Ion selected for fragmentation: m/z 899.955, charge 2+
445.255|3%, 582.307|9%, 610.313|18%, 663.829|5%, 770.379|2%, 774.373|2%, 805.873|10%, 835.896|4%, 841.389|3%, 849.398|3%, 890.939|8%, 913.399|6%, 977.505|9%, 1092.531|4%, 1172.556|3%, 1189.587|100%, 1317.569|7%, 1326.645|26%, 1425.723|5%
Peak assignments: b5 (610.313), y11(2+) (663.829), y13(2+) (770.379), y14(2+) (835.896), p-H2O(2+) (890.939), y8 (977.505), y9 (1092.531), y10-NH3 (1172.556), y10 (1189.587), y11 (1326.645), y12 (1425.723)
Assignment: KMNVHPDVNFEELAR
Certainty: 99%
Lower-ranked matches: none in contention
Bonds covered: 7 of 14 | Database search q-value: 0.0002 | Measured neutral mass: 1797.895 Da | Order taken from the database: V8-R15

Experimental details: Origin (species): Arabidopsis thaliana. The sample: material: rosette leaf, StrepTactin affinity eluate. Proteolytic enzyme: trypsin. MS instrument: Q Exactive.